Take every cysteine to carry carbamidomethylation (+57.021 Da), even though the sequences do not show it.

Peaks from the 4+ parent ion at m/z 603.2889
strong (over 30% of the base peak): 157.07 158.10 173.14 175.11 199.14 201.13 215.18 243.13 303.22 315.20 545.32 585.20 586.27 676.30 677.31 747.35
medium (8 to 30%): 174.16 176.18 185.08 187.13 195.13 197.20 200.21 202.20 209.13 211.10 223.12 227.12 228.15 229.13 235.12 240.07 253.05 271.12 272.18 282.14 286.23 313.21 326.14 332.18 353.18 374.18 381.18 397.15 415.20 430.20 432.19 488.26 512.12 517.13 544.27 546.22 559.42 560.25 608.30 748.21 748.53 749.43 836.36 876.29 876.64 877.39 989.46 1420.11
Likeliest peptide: NSIENHFDTSFELEAMLEKR - confident, 99%
Modified residues: none
Formula: C104H160N28O36S
Error: -0.2 ppm
Cleavages seen: 10 of 19
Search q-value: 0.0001
Species: Escherichia coli
Identified fragments: 175.11 = y1, 303.22 = y2, 432.19 = y3, 545.32 = y4, 676.30 = y5, 747.35 = y6, 374.18 = y6^2, 876.29 = y7, 989.46 = y8, 677.31 = y11^2, 315.20 = b3, 157.07 = y1-H2O, 286.23 = y2-NH3, 415.20 = y3-NH3, 185.08 = b2-NH3, 158.10 = y1-NH3 or b3^2, 546.22 = y4 isotope, 748.21 = y6 isotope

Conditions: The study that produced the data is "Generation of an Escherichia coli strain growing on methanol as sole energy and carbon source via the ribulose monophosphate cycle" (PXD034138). Derived from Escherichia coli. The study compares the proteome of an ancestral methanol-dependent Escherichia coli strain (BW25113 ΔfrmA ΔtpiA expressing mdh, hps and phi) grown on methanol plus pyruvate with that of an evolved synthetic methylotroph grown on methanol alone. Five biological replicate cultures per strain were harvested at mid-exponential phase and analysed by label-free proteomics. Digestion protease: trypsin. For these measurements the instrument was Orbitrap Fusion Lumos. Fragment m/z values are accurate only to about 0.5.